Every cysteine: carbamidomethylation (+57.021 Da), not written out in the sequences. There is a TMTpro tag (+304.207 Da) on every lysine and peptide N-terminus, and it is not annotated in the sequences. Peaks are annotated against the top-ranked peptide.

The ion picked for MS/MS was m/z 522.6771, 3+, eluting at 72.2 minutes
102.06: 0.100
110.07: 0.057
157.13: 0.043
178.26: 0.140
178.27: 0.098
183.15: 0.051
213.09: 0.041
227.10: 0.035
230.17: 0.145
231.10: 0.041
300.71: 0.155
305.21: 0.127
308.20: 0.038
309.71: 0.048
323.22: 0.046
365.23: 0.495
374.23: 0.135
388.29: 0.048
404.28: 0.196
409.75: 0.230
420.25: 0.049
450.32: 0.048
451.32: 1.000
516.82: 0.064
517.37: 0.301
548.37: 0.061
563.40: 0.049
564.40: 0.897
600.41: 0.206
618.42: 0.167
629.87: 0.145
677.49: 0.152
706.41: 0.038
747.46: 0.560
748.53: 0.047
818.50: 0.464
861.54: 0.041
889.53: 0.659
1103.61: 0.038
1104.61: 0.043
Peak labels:
451.32 y1 +K
564.40 y2 +L
677.49 y3 +I
748.53 y4 +A
404.28 b1 +V
517.37 b2 +I
618.42 b3 +T
747.46 b4 +E
818.50 b5 +A
889.53 b6 +A
516.82 y7-NH3 2+
600.41 b3-H2O
861.54 a6
213.09 internal TE-H2O
231.10 internal TE
102.06 Imm-E
305.21 whole tag
Peptide call: VITEAAILK (prob. 99%)
Modifications: only the fixed ones; Error: +2.9 ppm; Bonds covered: 8 of 8; Protein's organism: Mus musculus; Residues whose order the peaks leave open: none

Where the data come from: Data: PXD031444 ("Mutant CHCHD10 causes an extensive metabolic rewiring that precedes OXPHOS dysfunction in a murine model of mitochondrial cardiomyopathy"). The material is from Mus musculus. Recorded for this sample: material: heart. The proteins had been digested by trypsin. The fragmentation method was HCD, and the measurements were made on Orbitrap Fusion Lumos.